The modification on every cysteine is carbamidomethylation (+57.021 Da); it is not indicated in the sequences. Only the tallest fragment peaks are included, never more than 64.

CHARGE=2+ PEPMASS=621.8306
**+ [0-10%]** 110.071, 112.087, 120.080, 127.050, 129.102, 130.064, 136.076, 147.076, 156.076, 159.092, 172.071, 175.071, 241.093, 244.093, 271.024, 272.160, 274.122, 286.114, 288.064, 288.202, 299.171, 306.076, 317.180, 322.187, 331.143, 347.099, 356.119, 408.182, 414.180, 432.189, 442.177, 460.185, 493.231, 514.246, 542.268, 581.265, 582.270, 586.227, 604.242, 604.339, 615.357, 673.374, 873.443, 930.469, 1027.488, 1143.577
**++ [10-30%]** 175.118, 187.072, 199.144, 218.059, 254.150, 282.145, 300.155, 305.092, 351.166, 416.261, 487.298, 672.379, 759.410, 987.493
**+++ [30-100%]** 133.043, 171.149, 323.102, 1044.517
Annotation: 175.118 -> y1, 288.202 -> y2, 416.261 -> y4, 487.298 -> y5, 615.357 -> y6, 672.379 -> y7, 759.410 -> y8, 873.443 -> y9, 930.469 -> y10, 987.493 -> y11, 1044.517 -> y12, 1143.577 -> y13, 199.144 -> b2, 1027.488 -> y12-17, 514.246 -> y12-17^2+, 171.149 -> a2, 172.071 -> internal-GN, 286.114 -> internal-GGGN, 112.087 -> immonium R-17
Best hit: VVGGGNSGQAGAIR
How sure: 99%
Alternatives: n/a
PTMs: none
Calculated monoisotopic mass: 1241.6476 Da
Mass error: -0.8 ppm
Share of listed intensity explained: 44%

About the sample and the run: The proteins underwent trypsin digestion. The fragmentation method was HCD, and the measurements were made on Q Exactive HF.